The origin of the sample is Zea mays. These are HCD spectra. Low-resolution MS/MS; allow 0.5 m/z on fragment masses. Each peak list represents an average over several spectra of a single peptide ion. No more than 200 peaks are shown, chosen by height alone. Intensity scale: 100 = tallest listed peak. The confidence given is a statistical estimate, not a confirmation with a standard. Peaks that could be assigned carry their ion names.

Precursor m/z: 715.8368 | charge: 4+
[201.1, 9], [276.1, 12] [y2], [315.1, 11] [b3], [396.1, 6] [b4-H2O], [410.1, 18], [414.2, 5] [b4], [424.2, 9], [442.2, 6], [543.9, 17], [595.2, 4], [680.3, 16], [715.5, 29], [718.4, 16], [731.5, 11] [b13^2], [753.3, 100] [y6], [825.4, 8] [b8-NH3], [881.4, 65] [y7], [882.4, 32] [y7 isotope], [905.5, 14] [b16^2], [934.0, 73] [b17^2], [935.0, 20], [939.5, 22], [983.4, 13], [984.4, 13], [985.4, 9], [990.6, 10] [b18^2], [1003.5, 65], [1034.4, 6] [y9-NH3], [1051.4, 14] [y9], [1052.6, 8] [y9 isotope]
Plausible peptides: {"INSVEEGIHHC(+57.02)NASNFGLQGC(+57.02)IFTR": "very likely"}
Mods: carbamidomethylation on C11 and carbamidomethylation on C21
Molecular formula: C121H186N38O39S2
Theoretical neutral mass: 2859.3181 Da
Intensity explained: 59%
Source protein: NADP-dependent glyceraldehyde-3-phosphate dehydrogenase (GPN1, Q43272)
Location: 404-428